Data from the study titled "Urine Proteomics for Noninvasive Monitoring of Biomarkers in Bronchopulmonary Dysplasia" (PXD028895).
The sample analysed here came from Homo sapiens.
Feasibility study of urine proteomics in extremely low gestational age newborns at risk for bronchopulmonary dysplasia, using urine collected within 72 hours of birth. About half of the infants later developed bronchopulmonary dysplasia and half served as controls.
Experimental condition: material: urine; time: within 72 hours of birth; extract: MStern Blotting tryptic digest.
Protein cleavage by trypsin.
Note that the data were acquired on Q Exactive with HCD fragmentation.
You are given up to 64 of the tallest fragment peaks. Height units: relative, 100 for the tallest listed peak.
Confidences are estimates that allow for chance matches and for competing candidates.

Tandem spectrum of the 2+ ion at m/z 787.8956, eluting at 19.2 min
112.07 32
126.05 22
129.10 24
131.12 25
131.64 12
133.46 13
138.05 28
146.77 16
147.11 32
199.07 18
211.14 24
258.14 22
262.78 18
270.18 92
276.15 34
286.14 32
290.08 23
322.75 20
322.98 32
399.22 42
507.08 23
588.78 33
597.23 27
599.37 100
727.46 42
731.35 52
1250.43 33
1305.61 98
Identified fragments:
- 129.10: y1-H2O
- 147.11: y1
- 211.14: internal PL
- 258.14: y2-H2O
- 270.18: b2
- 276.15: y2
- 286.14: internal K[+27.9949]E
- 290.08: internal EC[+57.0215]
- 399.22: b3
- 588.78: y9++
- 599.37: y5
- 727.46: y6
- 731.35: y11++
- 1305.61: y10
Shortlist: {"LK[+27.9949]EC[+57.0215]C[+57.0215]EKPLLEK": "fair, 80%", "[+27.9949]-LKEC[+57.0215]C[+57.0215]EKPLLEK": "speculative, 10%"}
The doubt is over which residue is modified.
Protein: Albumin (ALB, P02768)
Position in protein: 299-310
Precursor neutral mass: 1573.777 Da